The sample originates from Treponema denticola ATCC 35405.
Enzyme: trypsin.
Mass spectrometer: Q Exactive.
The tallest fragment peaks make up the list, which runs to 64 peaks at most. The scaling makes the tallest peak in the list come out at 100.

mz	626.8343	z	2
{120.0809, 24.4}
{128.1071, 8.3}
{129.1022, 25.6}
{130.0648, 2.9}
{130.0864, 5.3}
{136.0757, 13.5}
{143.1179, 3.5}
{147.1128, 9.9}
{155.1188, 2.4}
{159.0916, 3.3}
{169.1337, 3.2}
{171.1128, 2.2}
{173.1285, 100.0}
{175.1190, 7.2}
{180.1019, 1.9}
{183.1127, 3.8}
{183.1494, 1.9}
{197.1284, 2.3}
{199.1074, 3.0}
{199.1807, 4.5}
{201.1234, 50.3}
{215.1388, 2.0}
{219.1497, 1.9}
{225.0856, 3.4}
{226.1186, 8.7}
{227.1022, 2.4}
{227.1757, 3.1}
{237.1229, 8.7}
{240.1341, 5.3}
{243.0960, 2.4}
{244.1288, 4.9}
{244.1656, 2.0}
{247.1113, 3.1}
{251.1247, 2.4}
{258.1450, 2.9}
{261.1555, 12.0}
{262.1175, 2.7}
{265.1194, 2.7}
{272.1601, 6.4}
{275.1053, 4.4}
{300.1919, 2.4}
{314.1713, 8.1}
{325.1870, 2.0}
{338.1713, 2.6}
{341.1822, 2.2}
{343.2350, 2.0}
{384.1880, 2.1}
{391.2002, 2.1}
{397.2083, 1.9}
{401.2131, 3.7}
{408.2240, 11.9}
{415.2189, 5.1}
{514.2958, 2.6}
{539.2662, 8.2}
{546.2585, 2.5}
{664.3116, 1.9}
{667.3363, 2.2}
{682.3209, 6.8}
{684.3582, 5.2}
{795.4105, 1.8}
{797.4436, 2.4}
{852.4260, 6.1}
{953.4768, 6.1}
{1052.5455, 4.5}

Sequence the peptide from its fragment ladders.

Taking the precursor at m/z 626.8343 with its charge of 2+, we get a neutral mass of 1251.654 Da.

y ions: C-terminus first, starting mass water plus a proton (19.018):
y1 147.1128: +128.0950 = K
y2 261.1555: +114.0427 = N
y3 408.2240: +147.0685 = F
y4 539.2662: +131.0422 = M
y5 682.3209: +143.0547 = E(+14.02)
y6 795.4105: +113.0896 = L/I
y7 852.4260: +57.0155 = G
y8 953.4768: +101.0508 = T
y9 1052.5455: +99.0687 = V
Intact peptide (MH+) less the final y ion: 200.12 = a gap that fits L/I + S, or T + V (order open)

b ions, from the N-terminus, starting at a proton (1.007):
b2 201.1234: +200.1161 = a gap that fits L/I + S, or T + V (order open)
b3 300.1919: +99.0685 = V

The steps fix [200.1161]VTGLE[+14.0157]MFNK, where a mass stands for residues that they leave open. Any L could be I.

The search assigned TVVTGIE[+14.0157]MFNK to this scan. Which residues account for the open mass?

The gap of 200.1161 is TV, calculated 200.116.
Peptide mass: 1251.653 Da (calculated).

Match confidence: highly likely
Assignments: a2 173.1285, b2 201.1234, y1-18 129.1022, F immonium 120.0809, y2 261.1555, y3 408.2240, y1 147.1128, y4 539.2662, int. GIE[+14.0157] 314.1713, y5 682.3209, int. TGI 272.1601, y8 953.4768, y7 852.4260, y1-17 130.0864, int. VTG-18 240.1341, int. TGIE[+14.0157] 415.2189, y2-17 244.1288, y9 1052.5455, int. E[+14.0157]M 275.1053, b2-18 183.1127, int. GI-28 143.1179, int. E[+14.0157]M-28 247.1113, int. VTG 258.1450, int. FN 262.1175, b3 300.1919, int. GI 171.1128, y3-17 391.2002, y5-18 664.3116, y6 795.4105